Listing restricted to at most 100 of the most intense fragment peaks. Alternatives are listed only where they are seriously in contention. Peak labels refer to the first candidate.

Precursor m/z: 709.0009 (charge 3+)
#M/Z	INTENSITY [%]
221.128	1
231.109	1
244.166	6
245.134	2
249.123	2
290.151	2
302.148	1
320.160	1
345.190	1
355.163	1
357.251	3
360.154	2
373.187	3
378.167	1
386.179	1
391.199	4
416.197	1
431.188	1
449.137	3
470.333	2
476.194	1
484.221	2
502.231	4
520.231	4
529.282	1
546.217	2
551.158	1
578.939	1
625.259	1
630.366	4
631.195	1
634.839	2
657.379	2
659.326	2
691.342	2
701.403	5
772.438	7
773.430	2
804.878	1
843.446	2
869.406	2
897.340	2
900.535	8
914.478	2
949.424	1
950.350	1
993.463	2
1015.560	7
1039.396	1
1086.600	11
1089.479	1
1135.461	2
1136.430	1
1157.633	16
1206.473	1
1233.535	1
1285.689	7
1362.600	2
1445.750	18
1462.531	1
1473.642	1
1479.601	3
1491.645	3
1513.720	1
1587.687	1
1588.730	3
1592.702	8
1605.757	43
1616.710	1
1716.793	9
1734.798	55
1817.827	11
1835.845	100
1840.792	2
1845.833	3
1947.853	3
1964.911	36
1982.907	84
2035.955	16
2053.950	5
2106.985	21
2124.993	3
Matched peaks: y2+ at 244.166, y3+ at 357.251, y4+ at 470.333, y5+ at 630.366, y6+ at 701.403, y7+ at 772.438, y8+ at 900.535, y9+ at 1015.560, y10+ at 1086.600, y11+ at 1157.633, y12+ at 1285.689, y14+ at 1605.757, y15+ at 1734.798, y16+ at 1835.845, y17+ at 1982.907, y18+ at 2053.950, b3+ at 290.151, b4+ at 391.199, b9+ at 1039.396, y12-NH3++ at 634.839, y14-NH3+ at 1588.730, y15-H2O+ at 1716.793, y16-H2O+ at 1817.827, y17-H2O+ at 1964.911, y18-H2O+ at 2035.955, b4-H2O+ at 373.187, b5-H2O+ at 502.231, b8-H2O+ at 950.350, precursor+ at 2124.993, internal FT-CO at 221.128, internal FT at 249.123, internal AFT-H2O at 302.148, internal AFT at 320.160, internal FTE-H2O at 360.154, internal FTE at 378.167, internal AAC[Carbamidomethyl]L at 416.197, internal TEC[Carbamidomethyl]C[Carbamidomethyl] at 551.158
Assignment: AAFTEC[Carbamidomethyl]C[Carbamidomethyl]QAADKAAC[Carbamidomethyl]LLPK
Estimated confidence: near certain
Modifications: carbamidomethylation on C6, carbamidomethylation on C7 and carbamidomethylation on C15
Calculated mass: 2123.9802 Da
Share of listed intensity explained: 80%
Backbone bonds with an ion: 16 of 18
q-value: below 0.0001
Protein: Albumin (ALB, P02768)
Residues: 187-205
Taxon: Homo sapiens

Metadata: Organism of origin: Homo sapiens. The enzyme used for digestion was trypsin. Instrument for these spectra: maXis.